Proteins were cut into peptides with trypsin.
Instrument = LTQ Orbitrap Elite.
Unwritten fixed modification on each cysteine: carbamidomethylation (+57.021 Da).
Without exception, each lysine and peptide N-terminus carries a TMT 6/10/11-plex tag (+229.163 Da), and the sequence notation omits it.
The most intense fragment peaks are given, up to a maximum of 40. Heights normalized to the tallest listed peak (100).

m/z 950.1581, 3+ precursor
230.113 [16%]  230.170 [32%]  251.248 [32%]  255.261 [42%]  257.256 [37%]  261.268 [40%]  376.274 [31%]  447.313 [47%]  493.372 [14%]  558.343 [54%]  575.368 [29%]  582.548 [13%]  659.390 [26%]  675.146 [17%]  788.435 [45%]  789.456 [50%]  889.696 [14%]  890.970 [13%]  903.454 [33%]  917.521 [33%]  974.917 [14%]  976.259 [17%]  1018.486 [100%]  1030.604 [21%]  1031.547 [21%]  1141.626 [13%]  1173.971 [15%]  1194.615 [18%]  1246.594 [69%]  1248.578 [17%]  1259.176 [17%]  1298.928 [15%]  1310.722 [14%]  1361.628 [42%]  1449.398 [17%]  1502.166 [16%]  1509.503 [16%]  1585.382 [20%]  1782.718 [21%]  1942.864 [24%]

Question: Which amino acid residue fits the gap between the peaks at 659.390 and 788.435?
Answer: The gap equals 129.045 and corresponds to glutamate (E), which has a residue mass of 129.043.

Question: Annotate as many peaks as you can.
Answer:
376.274,y1
447.313,y2
575.368,y3
789.456,y5
917.521,y6
1030.604,y7
558.343,b3
659.390,b4
788.435,b5
903.454,b6
1018.486,b7
1246.594,b9
1141.626,y8-NH3
230.113,internal QT
230.170,cleaved tag

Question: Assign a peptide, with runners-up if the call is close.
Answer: SIQTEN(deam)DLDNTQTQLQDVQAK (confident)